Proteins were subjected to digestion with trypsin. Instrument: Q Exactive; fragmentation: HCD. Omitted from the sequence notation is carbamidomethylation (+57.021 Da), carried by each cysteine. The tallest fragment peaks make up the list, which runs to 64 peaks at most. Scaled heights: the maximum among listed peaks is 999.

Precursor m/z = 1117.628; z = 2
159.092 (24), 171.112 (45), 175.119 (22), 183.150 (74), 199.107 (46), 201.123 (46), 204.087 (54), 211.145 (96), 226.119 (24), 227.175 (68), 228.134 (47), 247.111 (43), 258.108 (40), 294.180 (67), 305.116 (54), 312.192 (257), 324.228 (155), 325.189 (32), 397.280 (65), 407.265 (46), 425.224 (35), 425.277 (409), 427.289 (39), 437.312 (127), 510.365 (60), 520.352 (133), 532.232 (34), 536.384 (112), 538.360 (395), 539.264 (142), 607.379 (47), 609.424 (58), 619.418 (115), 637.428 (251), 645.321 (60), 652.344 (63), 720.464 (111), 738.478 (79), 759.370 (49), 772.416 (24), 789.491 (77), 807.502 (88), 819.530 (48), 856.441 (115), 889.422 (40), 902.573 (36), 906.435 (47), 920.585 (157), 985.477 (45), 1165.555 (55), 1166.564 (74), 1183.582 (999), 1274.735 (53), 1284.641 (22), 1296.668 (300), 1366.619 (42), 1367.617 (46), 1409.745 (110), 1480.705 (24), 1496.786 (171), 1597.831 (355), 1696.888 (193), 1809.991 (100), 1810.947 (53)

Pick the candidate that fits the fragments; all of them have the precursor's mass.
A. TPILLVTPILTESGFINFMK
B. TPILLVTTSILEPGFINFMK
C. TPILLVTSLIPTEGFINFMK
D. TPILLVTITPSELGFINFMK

Answer: C

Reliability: 0.99
Peaks accounted for: 425.224 -> y3+ +FMK; 539.264 -> y4+ +N; 652.344 -> y5+ +I; 856.441 -> y7+ +GF; 985.477 -> y8+ +E; 1183.582 -> y10+ +PT; 1296.668 -> y11+ +I; 1409.745 -> y12+ +L; 1496.786 -> y13+ +S; 1597.831 -> y14+ +T; 1696.888 -> y15+ +V; 1809.991 -> y16+ +L; 199.107 -> b2+ +TP; 312.192 -> b3+ +I; 425.277 -> b4+ +L; 538.360 -> b5+ +L; 637.428 -> b6+ +V; 738.478 -> b7+ +T; 1166.564 -> y10-NH3+; 294.180 -> b3-H2O+; 407.265 -> b4-H2O+; 520.352 -> b5-H2O+; 619.418 -> b6-H2O+; 720.464 -> b7-H2O+; 807.502 -> b8-H2O+; 920.585 -> b9-H2O+; 171.112 -> a2+; 397.280 -> a4+; 510.365 -> a5+; 183.150 -> internal PI-CO; 201.123 -> internal VT; 211.145 -> internal PI; 227.175 -> internal IL; 228.134 -> internal IN; 324.228 -> internal PIL; 427.289 -> internal LLVT; 437.312 -> internal PILL; 536.384 -> internal PILLV; 645.321 -> internal PTEGFI